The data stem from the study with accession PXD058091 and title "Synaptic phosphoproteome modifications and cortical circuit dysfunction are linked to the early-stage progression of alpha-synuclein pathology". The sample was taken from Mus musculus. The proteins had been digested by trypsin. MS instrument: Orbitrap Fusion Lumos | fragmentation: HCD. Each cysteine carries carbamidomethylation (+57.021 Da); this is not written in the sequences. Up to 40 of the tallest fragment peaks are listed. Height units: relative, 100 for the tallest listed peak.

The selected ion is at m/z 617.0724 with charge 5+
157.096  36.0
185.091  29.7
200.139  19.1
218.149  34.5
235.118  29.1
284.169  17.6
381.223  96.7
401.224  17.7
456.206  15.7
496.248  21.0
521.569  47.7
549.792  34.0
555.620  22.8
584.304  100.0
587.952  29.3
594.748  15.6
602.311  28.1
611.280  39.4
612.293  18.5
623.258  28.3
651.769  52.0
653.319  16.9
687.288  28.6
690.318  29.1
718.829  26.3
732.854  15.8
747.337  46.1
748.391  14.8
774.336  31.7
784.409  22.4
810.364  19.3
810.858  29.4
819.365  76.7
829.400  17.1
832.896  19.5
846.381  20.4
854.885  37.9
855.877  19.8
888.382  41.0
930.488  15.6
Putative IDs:
  LKTENAGDQHGGGGGGGSGAAGGGGGENYDDPHK, probability 90%
Elemental formula: C123H185N43O51
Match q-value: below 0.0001
Neutral mass: 3080.326 Da
Assigned peaks: 235.118 [internal PH] | 284.169 [y2] | 381.223 [y3] | 496.248 [y4] | 594.748 [y11++] | 611.280 [y5] | 623.258 [y12++] | 651.769 [y13++] | 687.288 [y14++] | 690.318 [b15++] | 718.829 [b16++] | 747.337 [b17++] | 774.336 [y6] | 810.364 [b19-H2O++] | 810.858 [b19-NH3++] | 819.365 [b19++] | 829.400 [b8] | 854.885 [b20++] | 888.382 [y7]